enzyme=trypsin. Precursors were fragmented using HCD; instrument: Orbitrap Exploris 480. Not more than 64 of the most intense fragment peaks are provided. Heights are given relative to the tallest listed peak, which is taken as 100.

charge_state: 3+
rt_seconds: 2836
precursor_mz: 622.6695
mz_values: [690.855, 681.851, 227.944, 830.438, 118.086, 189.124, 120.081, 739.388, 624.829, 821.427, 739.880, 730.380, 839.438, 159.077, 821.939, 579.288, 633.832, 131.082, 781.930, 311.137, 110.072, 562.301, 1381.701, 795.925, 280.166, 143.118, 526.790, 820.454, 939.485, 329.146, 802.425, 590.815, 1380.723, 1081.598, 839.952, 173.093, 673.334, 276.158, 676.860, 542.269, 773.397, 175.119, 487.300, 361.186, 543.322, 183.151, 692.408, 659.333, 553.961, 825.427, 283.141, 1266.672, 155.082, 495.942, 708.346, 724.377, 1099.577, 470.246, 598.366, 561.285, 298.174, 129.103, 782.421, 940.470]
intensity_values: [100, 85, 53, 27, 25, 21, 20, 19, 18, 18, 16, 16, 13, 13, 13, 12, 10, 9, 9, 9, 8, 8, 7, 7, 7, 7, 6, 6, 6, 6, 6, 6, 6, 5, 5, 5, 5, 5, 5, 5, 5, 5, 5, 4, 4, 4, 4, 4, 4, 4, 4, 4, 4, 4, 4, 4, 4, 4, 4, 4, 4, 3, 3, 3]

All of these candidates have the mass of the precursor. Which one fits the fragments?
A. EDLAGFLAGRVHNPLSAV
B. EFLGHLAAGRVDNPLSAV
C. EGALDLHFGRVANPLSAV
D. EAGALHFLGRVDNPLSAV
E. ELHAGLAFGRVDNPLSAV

Final answer: D, EAGALHFLGRVDNPLSAV.

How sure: very high, 99%
Labelled peaks:
immonium H	110.072
y1	118.086
immonium F	120.081
internal-SA-CO	131.082
internal-SA	159.077
a2	173.093
y2	189.124
y3	276.158
internal-PLS-H2O	280.166
internal-PLS	298.174
b4-H2O	311.137
b4	329.146
b10^2	526.790
b6-H2O	561.285
y11-NH3^2	562.301
b6	579.288
b12-H2O^2	624.829
b12^2	633.832
b13-H2O^2	681.851
b13^2	690.855
b7-H2O	708.346
b14-H2O^2	730.380
b14^2	739.388
b15^2	795.925
b8-H2O	821.427
b16-H2O^2	830.438
b8	839.438
b12	1266.672
b13	1380.723